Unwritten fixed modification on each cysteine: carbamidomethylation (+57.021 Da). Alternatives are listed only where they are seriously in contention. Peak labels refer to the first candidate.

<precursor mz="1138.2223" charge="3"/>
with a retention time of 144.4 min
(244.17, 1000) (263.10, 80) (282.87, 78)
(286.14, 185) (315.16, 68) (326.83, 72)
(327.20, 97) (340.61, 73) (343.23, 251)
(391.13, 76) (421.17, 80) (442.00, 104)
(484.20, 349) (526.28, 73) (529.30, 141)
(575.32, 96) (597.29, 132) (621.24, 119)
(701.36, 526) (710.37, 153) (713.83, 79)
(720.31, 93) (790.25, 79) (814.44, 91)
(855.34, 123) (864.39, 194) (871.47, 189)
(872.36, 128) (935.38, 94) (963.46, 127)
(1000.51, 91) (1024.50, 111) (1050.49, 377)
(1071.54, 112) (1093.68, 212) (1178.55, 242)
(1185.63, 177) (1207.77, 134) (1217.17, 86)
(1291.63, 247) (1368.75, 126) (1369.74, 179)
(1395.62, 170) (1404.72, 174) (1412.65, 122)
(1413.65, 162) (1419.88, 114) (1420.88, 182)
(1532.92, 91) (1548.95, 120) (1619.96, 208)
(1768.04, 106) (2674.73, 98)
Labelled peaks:
- y2 +PK, 244.17
- y3 +V, 343.23
- y5 +TM, 575.32
- y7 +CE, 864.39
- y8 +V, 963.46
- y9 +S, 1050.49
- y10 +Q, 1178.55
- y11 +I, 1291.63
- y12 +L, 1404.72
- b3 +GEV, 286.14
- b8, 872.36
- b13, 1412.65
- b8-17, 855.34
- b13-17, 1395.62
- int QSV, 315.16
- int CET, 391.13
- int PEQE, 484.20
- int PEQEI, 597.29
- int PEQEIL, 710.37
- b13 isotope, 1413.65
Shortlist:
#1 GEVVDENEIAENLPEQEILIQSVCETMVPK (confidence 0.90)
Calculated mass: 3411.6426 Da; Share of listed intensity explained: 51%; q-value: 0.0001; Protein match: Cytoplasmic dynein 1 heavy chain 1 (DYNC1H1, A0A671V6I0); Location: 2116-2145; Species: Sparus aurata; Residues the ladder does not order: G1-V3, V4-E8, I9-L13, P14-I18, C24-E25, T26-M27, P29-K30

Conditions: The sample derives from Sparus aurata. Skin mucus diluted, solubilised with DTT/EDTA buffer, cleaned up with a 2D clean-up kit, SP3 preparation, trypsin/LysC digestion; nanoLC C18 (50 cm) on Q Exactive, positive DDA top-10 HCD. The protease here was trypsin. The measurements were made on Q Exactive.